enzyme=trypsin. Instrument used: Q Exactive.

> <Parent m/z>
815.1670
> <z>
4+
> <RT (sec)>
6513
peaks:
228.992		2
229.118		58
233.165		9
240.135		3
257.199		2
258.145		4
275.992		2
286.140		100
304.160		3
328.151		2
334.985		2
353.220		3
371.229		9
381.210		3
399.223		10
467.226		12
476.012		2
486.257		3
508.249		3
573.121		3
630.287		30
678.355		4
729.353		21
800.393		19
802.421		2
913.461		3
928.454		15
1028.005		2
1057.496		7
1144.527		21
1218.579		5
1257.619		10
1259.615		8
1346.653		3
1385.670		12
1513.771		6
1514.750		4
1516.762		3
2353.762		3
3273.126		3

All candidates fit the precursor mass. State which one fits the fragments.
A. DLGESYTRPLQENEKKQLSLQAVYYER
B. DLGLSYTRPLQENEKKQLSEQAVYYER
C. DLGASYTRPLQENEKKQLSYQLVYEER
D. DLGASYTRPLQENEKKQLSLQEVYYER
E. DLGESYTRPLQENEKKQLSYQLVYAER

Answer: B
Matched b and y ions by option: 8 for A, 15 for B, 3 for C, 6 for D and 3 for E.

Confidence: 0.99
Ions assigned: 304.160 y2; 467.226 y3; 630.287 y4; 729.353 y5; 800.393 y6; 928.454 y7; 1057.496 y8; 1144.527 y9; 1257.619 y10; 1385.670 y11; 1513.771 y12; 229.118 b2; 286.140 b3; 399.223 b4; 486.257 b5; 381.210 b4-H2O; 678.355 b12-H2O++; 258.145 a3; 371.229 a4; 257.199 int(KK); 508.249 int(SYTR)